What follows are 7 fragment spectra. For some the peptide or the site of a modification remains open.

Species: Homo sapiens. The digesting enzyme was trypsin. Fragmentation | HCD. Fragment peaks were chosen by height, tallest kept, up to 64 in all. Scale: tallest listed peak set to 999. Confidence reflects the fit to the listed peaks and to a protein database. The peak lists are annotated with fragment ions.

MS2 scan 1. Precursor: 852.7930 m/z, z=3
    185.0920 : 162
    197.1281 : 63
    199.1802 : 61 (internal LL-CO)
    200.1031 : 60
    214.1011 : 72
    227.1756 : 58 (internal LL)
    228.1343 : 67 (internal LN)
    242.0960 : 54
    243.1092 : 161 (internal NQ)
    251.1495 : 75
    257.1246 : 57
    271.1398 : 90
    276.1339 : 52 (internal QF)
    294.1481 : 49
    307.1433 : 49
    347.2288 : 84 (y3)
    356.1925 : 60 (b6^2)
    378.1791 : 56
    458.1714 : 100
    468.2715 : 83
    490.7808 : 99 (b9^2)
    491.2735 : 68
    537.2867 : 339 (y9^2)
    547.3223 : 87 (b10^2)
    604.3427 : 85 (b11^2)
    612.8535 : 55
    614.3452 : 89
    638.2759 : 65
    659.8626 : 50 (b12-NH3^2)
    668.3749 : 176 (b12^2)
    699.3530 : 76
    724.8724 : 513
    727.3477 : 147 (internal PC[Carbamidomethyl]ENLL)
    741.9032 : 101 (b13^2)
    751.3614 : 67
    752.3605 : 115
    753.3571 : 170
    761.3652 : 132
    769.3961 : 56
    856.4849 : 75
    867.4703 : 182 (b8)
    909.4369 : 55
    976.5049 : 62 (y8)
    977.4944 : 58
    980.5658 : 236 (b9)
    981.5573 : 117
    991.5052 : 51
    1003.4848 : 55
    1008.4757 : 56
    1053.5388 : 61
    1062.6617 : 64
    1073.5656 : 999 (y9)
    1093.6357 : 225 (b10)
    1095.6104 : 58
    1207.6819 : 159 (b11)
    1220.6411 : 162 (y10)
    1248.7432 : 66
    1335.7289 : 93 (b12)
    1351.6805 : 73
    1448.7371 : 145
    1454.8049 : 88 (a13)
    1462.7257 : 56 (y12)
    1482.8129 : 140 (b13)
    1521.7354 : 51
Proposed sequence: LSQERPGVLLNQFPC[Carbamidomethyl]ENLLTVK via the M+1 peak 90%
Monoisotopic mass: 2554.3577 Da | From protein: Tubulin--tyrosine ligase-like protein 12 (TTLL12, Q14166) | Residues the ladder does not order: L1-P6, G7-V8, C15-L19, T20-K22

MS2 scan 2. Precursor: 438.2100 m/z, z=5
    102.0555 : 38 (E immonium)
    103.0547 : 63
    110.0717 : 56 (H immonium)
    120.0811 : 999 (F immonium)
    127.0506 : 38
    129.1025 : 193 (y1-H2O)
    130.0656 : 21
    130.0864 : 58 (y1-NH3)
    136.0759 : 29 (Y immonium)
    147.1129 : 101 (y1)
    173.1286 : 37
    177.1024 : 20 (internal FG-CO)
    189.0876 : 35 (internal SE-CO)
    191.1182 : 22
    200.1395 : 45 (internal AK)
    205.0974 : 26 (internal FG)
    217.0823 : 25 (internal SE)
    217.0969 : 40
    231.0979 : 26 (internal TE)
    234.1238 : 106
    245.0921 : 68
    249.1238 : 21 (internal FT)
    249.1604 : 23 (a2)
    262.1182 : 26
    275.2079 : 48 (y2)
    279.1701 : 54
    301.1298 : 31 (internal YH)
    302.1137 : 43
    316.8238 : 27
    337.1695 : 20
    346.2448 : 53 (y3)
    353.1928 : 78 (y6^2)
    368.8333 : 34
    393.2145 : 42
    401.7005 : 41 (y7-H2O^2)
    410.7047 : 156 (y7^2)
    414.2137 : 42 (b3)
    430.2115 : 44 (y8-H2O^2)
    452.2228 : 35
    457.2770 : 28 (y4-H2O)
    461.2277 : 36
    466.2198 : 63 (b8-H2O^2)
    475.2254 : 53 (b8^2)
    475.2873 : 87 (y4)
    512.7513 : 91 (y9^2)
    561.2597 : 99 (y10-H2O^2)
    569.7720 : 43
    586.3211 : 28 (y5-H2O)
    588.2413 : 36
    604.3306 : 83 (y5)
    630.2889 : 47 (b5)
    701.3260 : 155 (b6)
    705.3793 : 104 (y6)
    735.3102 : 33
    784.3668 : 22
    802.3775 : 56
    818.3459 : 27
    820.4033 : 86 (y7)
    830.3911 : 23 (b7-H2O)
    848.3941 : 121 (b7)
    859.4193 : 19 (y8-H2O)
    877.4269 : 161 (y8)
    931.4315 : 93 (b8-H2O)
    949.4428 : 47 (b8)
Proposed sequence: LYHSEAFTVN[Deamidated]FGDTEEAKK 60%; else LYHSEAFTVNFGDTEEAKK via the M+1 peak 35%
From protein: Alpha-1-antitrypsin (SERPINA1, P01009)

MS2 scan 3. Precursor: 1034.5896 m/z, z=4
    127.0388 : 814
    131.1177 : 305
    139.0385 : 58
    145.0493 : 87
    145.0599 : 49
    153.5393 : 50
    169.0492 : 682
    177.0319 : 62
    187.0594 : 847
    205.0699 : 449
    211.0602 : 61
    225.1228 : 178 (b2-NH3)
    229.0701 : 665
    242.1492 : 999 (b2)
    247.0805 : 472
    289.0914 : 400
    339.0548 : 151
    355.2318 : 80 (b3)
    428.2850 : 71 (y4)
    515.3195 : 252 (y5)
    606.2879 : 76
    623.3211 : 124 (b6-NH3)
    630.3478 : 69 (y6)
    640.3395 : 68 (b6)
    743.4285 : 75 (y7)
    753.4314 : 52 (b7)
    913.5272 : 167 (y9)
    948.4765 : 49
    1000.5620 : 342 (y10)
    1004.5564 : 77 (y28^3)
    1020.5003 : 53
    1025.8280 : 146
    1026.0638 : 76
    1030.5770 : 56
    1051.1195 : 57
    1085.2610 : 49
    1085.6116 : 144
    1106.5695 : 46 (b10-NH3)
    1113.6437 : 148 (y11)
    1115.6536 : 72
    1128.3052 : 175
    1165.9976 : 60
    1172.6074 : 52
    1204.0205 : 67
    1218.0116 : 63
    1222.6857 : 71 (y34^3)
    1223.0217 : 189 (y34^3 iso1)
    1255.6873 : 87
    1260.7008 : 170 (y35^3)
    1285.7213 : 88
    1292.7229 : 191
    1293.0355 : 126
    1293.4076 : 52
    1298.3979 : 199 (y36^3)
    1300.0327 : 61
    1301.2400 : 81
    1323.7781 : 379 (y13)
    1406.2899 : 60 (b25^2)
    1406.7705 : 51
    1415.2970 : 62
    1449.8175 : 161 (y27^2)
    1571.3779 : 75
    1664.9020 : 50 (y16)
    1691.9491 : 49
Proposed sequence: LQLNGNLQLELAQVLAQERPKLPEDPLLSGLLDSPALK via the M+1 peak 80%

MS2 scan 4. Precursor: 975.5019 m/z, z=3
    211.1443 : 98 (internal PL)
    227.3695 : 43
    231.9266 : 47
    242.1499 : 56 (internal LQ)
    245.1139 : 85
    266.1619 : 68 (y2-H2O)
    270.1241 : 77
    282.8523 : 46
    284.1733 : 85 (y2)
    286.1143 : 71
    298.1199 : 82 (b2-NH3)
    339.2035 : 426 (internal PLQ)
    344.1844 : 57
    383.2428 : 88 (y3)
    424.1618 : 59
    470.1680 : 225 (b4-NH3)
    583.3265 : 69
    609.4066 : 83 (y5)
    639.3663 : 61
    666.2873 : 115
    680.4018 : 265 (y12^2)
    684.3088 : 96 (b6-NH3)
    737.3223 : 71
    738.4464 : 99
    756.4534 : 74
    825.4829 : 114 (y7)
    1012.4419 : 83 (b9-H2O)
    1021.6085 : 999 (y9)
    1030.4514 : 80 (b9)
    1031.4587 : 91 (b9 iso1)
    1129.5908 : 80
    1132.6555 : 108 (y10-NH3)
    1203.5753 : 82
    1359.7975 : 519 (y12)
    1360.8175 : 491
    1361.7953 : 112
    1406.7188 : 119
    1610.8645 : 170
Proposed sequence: QWGDLTAEEWVSYPLQPVTDLLVHK 90%
Monoisotopic mass: 2923.4756 Da | From protein: Zinc finger protein 436 (ZNF436, Q9C0F3) | Residues the ladder does not order: Q1-E9, W10-Y13, P14-Q16, P17-V18, T19-D20, H24-K25

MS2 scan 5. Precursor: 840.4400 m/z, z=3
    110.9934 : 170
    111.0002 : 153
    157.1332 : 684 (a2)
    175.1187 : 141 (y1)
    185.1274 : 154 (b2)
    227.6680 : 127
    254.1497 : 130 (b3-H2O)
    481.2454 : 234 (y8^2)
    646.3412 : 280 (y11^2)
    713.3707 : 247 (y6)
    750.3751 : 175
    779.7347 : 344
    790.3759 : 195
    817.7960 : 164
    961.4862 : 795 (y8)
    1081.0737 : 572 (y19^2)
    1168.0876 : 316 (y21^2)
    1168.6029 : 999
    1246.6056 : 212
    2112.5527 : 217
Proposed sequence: AISSPTVSRLTDTTKFTGSHKER 90%
Monoisotopic mass: 2518.3140 Da | From protein: Tubulin polymerization-promoting protein (TPPP, O94811) | Residues the ladder does not order: A1-I2, P5-D12, T13-K15, F16-T17, G18-E22

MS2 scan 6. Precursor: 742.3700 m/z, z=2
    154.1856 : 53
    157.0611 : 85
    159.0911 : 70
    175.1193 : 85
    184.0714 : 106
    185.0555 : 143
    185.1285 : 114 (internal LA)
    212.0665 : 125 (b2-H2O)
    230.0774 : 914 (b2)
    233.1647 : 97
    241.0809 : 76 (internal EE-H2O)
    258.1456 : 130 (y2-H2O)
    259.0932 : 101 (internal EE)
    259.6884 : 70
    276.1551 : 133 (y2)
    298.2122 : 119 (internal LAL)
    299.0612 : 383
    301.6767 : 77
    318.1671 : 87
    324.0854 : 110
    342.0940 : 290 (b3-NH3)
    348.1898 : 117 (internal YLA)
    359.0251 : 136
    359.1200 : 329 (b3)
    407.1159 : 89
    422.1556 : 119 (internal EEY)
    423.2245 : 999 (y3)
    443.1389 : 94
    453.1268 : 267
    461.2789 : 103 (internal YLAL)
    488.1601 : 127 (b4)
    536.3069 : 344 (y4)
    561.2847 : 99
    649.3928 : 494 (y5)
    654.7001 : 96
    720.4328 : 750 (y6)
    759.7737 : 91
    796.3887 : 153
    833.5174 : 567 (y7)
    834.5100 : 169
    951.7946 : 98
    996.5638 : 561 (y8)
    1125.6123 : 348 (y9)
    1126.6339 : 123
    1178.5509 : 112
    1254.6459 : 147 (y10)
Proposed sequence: NN[Deamidated]EEYLALIFEK 60%; else N[Deamidated]NEEYLALIFEK 35%
From protein: Sulfhydryl oxidase 1 (QSOX1, O00391)

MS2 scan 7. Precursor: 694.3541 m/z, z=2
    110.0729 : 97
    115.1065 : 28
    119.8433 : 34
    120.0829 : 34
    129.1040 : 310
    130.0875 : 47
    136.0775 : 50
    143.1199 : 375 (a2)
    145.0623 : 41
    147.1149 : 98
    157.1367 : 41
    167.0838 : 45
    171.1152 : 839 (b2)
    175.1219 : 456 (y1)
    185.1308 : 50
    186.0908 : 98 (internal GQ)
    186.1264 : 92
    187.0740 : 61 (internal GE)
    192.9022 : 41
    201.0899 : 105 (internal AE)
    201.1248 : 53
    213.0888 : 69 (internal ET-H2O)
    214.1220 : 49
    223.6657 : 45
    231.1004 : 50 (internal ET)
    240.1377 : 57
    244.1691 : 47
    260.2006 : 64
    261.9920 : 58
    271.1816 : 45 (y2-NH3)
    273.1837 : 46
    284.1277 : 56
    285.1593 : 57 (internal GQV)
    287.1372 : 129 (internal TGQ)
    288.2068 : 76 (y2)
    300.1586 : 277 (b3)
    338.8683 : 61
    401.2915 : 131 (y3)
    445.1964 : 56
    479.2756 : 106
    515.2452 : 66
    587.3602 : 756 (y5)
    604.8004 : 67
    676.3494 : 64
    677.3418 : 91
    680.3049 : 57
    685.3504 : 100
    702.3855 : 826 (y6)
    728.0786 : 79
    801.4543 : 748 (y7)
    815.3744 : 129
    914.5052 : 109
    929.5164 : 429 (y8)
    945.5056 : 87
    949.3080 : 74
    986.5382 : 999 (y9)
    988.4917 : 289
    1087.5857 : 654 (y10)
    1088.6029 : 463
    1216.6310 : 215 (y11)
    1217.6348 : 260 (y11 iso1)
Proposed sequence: VAETGQVDGELIR via the M+1 peak 90%
Monoisotopic mass: 1385.7151 Da | From protein: Microtubule cross-linking factor 1 (MTCL1, Q9Y4B5) | Residues the ladder does not order: V1-A2, G9-E10